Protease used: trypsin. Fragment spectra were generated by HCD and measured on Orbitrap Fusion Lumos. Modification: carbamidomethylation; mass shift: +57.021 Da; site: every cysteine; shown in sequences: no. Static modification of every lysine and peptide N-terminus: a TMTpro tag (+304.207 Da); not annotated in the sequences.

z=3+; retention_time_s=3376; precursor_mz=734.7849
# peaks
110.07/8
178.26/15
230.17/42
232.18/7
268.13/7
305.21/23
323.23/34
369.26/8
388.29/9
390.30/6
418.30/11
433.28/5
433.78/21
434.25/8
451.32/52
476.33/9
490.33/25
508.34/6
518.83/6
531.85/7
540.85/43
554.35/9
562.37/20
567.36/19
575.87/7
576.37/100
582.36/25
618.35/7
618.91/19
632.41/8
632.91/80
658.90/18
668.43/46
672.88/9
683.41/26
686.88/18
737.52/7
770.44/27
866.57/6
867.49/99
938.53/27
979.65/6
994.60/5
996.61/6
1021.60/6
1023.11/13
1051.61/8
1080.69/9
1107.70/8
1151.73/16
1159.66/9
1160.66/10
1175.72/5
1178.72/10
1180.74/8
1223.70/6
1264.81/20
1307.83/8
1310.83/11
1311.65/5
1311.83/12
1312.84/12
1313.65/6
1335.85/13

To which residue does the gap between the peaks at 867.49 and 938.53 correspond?
gap=71.04; residue=alanine (A); residue mass=71.04

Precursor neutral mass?
The m/z less the proton mass (1.00728), all multiplied by 3, is 2201.333 Da.

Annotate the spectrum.
451.32 y1 +K, 582.36 y2 +M, 683.41 y3 +T, 770.44 y4 +S, 867.49 y5 +P, 434.25 y5++, 938.53 y6 +A, 1051.61 y7 +L, 1223.70 y9 +TA, 737.52 b1 +K, 369.26 b1++, 433.78 b2++ +E, 979.65 b3 +I, 490.33 b3++, 1080.69 b4 +T, 540.85 b4++, 1151.73 b5 +A, 576.37 b5++, 1264.81 b6 +L, 632.91 b6++, 1335.85 b7 +A, 668.43 b7++, 531.85 b4-H2O++, 567.36 b5-H2O++, 305.21 whole tag

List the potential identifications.
KEITALAPSTMK [secure]

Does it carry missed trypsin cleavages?
The count is 1, after K1.

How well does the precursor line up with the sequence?
Calculation gives m/z 734.7831, hence an error of +2.4 ppm.

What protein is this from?
Actin, cytoplasmic 2 (Actg1, P63260), residues 315 to 326 (shared; other genes: 5).

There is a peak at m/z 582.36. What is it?
mz=582.36; ion=y2; description=the last 2 residues (MK), charge 1+